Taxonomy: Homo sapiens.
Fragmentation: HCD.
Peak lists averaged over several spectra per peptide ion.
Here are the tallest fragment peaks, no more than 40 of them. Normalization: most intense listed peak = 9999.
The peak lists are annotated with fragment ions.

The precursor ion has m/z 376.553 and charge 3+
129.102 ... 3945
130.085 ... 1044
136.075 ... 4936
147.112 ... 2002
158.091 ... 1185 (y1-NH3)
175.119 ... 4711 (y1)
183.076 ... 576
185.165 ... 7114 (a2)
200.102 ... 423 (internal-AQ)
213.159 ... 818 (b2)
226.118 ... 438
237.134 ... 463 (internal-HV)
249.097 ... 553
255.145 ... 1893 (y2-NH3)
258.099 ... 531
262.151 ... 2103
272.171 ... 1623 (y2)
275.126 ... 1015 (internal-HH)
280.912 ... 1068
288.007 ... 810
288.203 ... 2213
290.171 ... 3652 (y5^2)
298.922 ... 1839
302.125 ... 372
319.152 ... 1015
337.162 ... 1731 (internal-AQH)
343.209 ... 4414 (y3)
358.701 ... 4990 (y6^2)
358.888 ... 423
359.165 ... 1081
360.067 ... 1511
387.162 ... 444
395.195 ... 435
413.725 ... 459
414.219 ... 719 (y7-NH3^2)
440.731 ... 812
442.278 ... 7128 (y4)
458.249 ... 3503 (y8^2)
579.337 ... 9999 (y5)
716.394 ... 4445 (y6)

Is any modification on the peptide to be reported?
No, none.

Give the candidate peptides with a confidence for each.
VIAQHHVAPR
Match confidence: 0.99

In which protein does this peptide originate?
F-box only protein 50 (NCCRP1, Q6ZVX7), residues 208 to 217.

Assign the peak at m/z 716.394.
The ion y6 accounts for m/z 716.394: the last 6 residues (HHVAPR), charge 1+.

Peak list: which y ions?
y1, y2, y3, y4, y5, y6 and y8.

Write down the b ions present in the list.
b2.